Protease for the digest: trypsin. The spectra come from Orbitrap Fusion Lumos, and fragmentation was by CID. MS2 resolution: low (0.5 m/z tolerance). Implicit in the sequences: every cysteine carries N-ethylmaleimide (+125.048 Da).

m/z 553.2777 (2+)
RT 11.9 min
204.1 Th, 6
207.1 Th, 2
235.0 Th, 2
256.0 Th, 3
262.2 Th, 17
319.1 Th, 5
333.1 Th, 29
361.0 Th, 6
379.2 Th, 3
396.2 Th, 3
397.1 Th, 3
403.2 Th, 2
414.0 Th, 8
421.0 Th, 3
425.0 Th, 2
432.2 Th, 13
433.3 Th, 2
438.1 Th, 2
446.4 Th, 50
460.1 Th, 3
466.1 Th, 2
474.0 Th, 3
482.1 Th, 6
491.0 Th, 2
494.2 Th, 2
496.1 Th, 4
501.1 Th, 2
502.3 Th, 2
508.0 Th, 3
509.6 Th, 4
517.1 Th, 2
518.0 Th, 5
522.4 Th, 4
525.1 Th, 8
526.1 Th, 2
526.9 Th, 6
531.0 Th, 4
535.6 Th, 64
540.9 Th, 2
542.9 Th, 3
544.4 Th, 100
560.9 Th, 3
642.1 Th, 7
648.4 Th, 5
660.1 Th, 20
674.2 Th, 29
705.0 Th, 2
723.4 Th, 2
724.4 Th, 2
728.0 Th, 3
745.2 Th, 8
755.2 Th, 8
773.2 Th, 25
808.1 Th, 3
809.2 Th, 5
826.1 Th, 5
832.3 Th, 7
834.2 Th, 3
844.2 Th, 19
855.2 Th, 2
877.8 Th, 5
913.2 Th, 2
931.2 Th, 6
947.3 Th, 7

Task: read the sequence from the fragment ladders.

Precursor at m/z 553.2777 and 2+, hence neutral mass 1104.541 Da.

Reading the y ions from the C-terminus, with water plus a proton (19.018) as the start:
y2 262.2: +243.2 = a gap, perhaps D + K/Q, or E + N, or G + W, or R + S
y3 333.1: +70.9 = A
y4 446.4: +113.3 = L/I
y 674.2: +227.8 = a gap (residues unknown)
y 745.2: +71.0 = A
y 832.3: +87.1 = S
y 947.3: +115.0 = D
Remainder from the last y ion to MH+: 158.2 = a gap, perhaps A + S, or G + T

Stepping through the b ions from the N-terminus, beginning from a proton (1.007):
b 361.0: +360.0 = a gap (residues unknown)
b 432.2: +71.2 = A
b 560.9: +128.7 = E
b 660.1: +99.2 = V
b 773.2: +113.1 = L/I
b 844.2: +71.0 = A
b 931.2: +87.0 = S
Last b ion to MH+ minus water: 156.3 = R

From these steps alone: {158.2}DSAEVLASR. L stands for leucine or isoleucine, which have the same mass.

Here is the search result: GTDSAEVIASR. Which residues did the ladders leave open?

- GT: calculated 158.069, observed 158.2
The whole peptide comes to 1104.541 Da, against 1104.541 measured.

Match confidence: very strong
Fragment ions: 262.2 (y2), 333.1 (y3), 446.4 (y4), 674.2 (y6), 745.2 (y7), 832.3 (y8), 947.3 (y9), 525.1 (y10^2+), 361.0 (b4), 432.2 (b5), 560.9 (b6), 660.1 (b7), 773.2 (b8), 844.2 (b9), 931.2 (b10), 256.0 (b3-18), 414.0 (b5-18), 642.1 (b7-18), 755.2 (b8-18), 913.2 (b10-18), 544.4 (prec-18^2+), 433.3 (b5 isotope)